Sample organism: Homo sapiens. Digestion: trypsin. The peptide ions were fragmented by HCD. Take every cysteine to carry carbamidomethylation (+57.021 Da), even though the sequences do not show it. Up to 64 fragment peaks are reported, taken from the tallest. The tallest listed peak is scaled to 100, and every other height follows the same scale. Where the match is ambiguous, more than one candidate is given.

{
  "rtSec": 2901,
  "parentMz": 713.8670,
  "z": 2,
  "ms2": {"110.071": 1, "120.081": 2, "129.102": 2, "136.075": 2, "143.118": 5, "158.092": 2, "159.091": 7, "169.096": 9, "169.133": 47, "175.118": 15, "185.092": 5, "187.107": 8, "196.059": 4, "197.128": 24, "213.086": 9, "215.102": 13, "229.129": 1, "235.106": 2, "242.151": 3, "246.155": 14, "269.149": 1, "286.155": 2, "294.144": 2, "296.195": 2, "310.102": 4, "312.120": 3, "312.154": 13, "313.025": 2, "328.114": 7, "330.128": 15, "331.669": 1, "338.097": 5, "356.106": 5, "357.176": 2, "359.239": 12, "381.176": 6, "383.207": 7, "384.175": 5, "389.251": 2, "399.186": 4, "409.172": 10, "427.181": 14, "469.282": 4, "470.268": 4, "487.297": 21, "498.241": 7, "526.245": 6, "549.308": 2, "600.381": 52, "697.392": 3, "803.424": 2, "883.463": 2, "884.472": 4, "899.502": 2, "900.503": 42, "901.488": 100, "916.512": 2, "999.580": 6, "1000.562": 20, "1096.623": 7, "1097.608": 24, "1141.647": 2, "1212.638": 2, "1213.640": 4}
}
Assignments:
- 175.118: y1 +R
- 246.155: y2 +A
- 359.239: y3 +I
- 487.297: y4 +Q
- 600.381: y5 +I
- 901.488: y7 +WN(deam)
- 1000.562: y8 +V
- 1097.608: y9 +P
- 549.308: y9++
- 1212.638: y10 +D
- 215.102: b2 +VD
- 330.128: b3 +D
- 427.181: b4 +P
- 526.245: b5 +V
- 158.092: y1-NH3
- 229.129: y2-NH3
- 470.268: y4-NH3
- 312.120: b3-H2O
- 409.172: b4-H2O
- 187.107: a2
- 399.186: a4
- 169.133: PV-CO internal
- 185.092: DP-CO internal
- 197.128: PV internal
- 213.086: DP internal
- 242.151: IQ internal
- 286.155: VW internal
- 312.154: DPV internal
- 328.114: DDP internal
- 357.176: N(deam)IQ internal
- 383.207: PVW internal
- 159.091: imm. W
Match: VDDPVWN(deam)IQIAR (0.99)
Modifications: deamidation on N7
Chemical formula: C64H99N17O20
Theoretical neutral mass: 1425.7252 Da
Share of listed intensity explained: 76%
Bonds covered: 9 of 11
Source protein: CST complex subunit STN1 (STN1, Q9H668)
Protein positions: 155-166
Species: Homo sapiens
Neutral mass: 1425.719 Da
Order not shown by the fragments: V1-D2, W6-N7